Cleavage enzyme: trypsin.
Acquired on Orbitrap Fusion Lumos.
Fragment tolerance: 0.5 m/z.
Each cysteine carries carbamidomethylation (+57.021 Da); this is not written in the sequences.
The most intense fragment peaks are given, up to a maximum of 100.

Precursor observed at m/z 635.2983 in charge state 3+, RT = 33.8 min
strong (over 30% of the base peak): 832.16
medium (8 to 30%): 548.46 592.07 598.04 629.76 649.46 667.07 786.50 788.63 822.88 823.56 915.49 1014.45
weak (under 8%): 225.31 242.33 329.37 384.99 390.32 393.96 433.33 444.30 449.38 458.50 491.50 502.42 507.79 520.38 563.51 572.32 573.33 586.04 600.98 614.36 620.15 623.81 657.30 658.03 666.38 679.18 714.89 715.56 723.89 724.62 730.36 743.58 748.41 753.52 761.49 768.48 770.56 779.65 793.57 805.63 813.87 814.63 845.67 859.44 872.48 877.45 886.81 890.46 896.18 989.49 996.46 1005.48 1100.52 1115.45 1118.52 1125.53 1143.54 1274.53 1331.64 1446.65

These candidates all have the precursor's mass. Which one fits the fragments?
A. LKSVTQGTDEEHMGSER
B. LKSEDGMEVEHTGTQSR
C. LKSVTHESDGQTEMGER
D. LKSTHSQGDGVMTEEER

Option B. Ion matches (b and y): 9 for A, 28 for B, 8 for C and 6 for D.

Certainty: very strong, 99%
Fragment annotation: b2 at 242.33 | y7^2+ at 393.96 | y9^2+ at 507.79 | y5 at 548.46 | y10^2+ at 572.32 | b5 at 573.33 | y16-18^3+ or y16-17^3+ at 592.07 | y16^3+ at 598.04 | y6 at 649.46 | y12^2+ at 666.38 | y13^2+ at 723.89 | y7 at 786.50 | y14^2+ at 788.63 | y15-18^2+ at 822.88 | y15^2+ at 832.16 | b8 at 890.46 | y16^2+ at 896.18 | y8 at 915.49 | y9 at 1014.45 | b10 at 1118.52 | y10 at 1143.54